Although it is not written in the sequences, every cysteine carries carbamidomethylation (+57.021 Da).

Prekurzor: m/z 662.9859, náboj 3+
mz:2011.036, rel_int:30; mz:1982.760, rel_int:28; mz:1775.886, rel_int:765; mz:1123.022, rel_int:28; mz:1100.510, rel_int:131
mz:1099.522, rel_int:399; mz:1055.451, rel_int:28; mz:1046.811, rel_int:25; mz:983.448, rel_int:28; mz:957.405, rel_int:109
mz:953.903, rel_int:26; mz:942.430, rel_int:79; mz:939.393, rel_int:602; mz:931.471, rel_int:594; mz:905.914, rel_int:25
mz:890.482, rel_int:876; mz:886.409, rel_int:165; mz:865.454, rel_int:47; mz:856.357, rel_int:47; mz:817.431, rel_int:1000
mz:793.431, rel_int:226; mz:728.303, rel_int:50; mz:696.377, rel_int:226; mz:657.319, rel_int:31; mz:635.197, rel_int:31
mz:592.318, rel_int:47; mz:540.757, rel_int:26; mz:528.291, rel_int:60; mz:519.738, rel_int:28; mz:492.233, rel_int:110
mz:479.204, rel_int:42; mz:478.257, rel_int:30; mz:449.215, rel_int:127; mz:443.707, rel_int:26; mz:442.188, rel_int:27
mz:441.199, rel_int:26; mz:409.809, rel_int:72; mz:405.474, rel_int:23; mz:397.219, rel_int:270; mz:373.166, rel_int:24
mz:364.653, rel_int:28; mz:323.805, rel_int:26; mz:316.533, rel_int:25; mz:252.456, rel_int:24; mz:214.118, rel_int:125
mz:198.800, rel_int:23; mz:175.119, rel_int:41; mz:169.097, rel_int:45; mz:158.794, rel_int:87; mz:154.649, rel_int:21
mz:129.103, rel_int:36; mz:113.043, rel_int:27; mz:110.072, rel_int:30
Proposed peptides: {"HYTGPGDQTVNPQNGFVR": 0.90}
Modifications: none | Molecular formula: C86H127N27O28 | Calculated mass: 1985.9344 Da | Intensity explained: 37% | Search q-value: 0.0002 | Protein match: Probable ATP-dependent RNA helicase DDX20 (DDX20, Q9UHI6) | Position in protein: 615-632 | Species: Homo sapiens | Observed mass: 1985.936 Da
Identified fragments:
- y7, 817.431
- b9-H2O, 939.393
- y8, 931.471
- b9, 957.405
- b7, 728.303
- y5, 592.318
- b8, 856.357
- b9^2, 479.204
- y1, 175.119
- H immonium, 110.072
- b7^2, 364.653
- b10-H2O^2, 519.738

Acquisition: Source organism: Homo sapiens. Sample conditions: strain: HCT116; material: cells; treatment: DSP crosslinking; extract: immunoprecipitation, on-bead tryptic digest. The digesting enzyme was trypsin. MS/MS acquired on Q Exactive Plus. Where isotope peaks gave a fragment's charge, it was converted to its singly charged m/z.